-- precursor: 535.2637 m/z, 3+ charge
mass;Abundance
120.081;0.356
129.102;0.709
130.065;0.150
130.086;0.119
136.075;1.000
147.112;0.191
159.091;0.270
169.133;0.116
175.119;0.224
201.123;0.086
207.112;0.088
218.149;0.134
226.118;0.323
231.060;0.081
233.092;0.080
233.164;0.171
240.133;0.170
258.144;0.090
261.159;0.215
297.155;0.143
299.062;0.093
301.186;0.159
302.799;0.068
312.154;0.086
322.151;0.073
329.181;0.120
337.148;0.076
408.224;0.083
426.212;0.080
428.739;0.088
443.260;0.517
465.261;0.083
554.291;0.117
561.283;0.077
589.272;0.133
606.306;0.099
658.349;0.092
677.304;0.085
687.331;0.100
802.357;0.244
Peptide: QKWYPVDDEPQAK
Certainty: high, 99%
Modified residues: none | Calculated mass: 1602.7678 Da | Precursor mass error: +0.9 ppm | Intensity explained: 71% | Bonds covered: 6 of 12 | Protein: 60S ribosomal protein L6-B (ALT_8142, A0AAN4TDR9) | Precursor neutral mass: 1602.769 Da | Termini: one end was not made by the enzyme | Stretches of unproven order: Q1-Y4, P5-V6, D8-E9, P10-Q11
Fragment assignments:
136.08,imm(Y)
129.10,y_1-H2O
443.26,y_4
120.08,b_2-H2O(2+)
226.12,internal PQ
159.09,imm(W)
802.36,y_7
147.11,y_1
240.13,b_2-NH3
297.16,internal PQA
218.15,y_2
589.27,b_4-NH3
329.18,y_3-NH3
130.09,y_1-NH3
554.29,y_5-H2O
687.33,y_6
606.31,b_4
201.12,y_2-NH3
312.15,internal PVD
231.06,internal DD
426.21,b_3-NH3

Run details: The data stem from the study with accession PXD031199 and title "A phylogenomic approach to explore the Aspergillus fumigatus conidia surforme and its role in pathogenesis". Trypsin shaving of 1e9 conidia for 5 min at 37 C, filtered, acidified, dried; nanoLC (C18, 90 min gradient) on Q Exactive HF, Top15 DDA, positive mode. Experimental condition: material: conidial surface peptides (trypsin shaving); medium: potato dextrose agar. Digestion: trypsin. The instrument was Q Exactive HF.